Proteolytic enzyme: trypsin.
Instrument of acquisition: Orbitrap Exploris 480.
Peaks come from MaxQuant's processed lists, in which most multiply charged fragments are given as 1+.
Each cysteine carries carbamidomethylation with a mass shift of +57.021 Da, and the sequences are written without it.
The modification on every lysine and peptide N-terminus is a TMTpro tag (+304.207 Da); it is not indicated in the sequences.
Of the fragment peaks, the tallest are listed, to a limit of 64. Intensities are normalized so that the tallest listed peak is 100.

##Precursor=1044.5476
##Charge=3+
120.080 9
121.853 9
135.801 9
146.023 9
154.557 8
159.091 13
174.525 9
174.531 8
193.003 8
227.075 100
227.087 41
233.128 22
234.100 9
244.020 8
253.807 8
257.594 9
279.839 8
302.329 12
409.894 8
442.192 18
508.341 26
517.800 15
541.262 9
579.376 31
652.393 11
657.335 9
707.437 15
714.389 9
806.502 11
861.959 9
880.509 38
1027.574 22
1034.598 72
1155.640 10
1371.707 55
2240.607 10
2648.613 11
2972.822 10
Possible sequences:
  TVFLDFQTDPTENVWPMVQAGK, probability 0.90
PTMs: only the fixed ones
Formula: C131[13C]14H221N29[15N]4O41S
Monoisotopic mass: 3130.6295 Da
Mass error: -2.7 ppm
Bonds covered: 10 of 21
Observed mass: 3130.621 Da
Peak labels: 1034.60 is y7 | 1371.71 is b9 | 880.51 is b5 | 579.38 is y3 | 508.34 is y2 | 1027.57 is b6 | 442.19 is int(QTDP) | 707.44 is y4 | 517.80 is y7 2+ | 159.09 is imm W | 806.50 is y5 | 652.39 is b3 | 1155.64 is b7 | 541.26 is int(PTENV) | 120.08 is imm F